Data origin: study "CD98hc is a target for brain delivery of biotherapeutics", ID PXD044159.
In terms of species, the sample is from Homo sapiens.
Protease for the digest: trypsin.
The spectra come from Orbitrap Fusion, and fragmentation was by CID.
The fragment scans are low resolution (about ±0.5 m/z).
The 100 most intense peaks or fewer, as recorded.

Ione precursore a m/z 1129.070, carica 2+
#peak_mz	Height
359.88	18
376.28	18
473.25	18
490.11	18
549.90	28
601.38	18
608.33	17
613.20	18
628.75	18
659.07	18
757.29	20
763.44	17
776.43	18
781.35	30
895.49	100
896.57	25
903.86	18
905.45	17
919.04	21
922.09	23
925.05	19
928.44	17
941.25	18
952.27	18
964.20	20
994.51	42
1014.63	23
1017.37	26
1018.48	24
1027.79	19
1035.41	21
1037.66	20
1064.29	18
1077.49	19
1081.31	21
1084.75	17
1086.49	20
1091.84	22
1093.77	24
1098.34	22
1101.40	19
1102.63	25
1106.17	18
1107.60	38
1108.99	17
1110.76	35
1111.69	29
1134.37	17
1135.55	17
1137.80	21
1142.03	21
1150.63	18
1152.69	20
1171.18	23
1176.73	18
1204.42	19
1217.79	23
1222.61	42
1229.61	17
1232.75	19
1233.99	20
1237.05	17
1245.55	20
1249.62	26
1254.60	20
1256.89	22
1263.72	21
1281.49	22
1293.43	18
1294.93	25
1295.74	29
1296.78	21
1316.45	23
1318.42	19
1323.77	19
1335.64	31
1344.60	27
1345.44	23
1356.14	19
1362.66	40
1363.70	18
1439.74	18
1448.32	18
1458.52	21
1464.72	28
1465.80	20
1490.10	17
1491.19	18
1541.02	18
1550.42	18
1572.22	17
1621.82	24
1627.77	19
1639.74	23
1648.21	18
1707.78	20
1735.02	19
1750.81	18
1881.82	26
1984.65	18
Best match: EVWNTYELDLVNYQNK[+229.1629]
Confidence in the match: 99%
Share of listed intensity explained: 32%
Species: Homo sapiens
Measured neutral mass: 2256.125 Da
Fragment matches: y1 (376.28) | y2-NH3 (473.25) | b5-NH3 (613.20) | y4-H2O (763.44) | y4 (781.35) | y5 (895.49) | y5 iso1 (896.57) | y13(2+) (922.09) | y6 (994.51) | b8-H2O (1017.37) | b8 (1035.41) | y7 (1107.60) | y8 (1222.61) | b10-H2O (1245.55) | y9 (1335.64) | b11-H2O (1344.60) | b11-H2O iso1 (1345.44) | b11 (1362.66) | b11 iso1 (1363.70) | y10 (1464.72) | y10 iso1 (1465.80) | y11 (1627.77) | b13 (1639.74) | b14-NH3 (1750.81) | b15 (1881.82)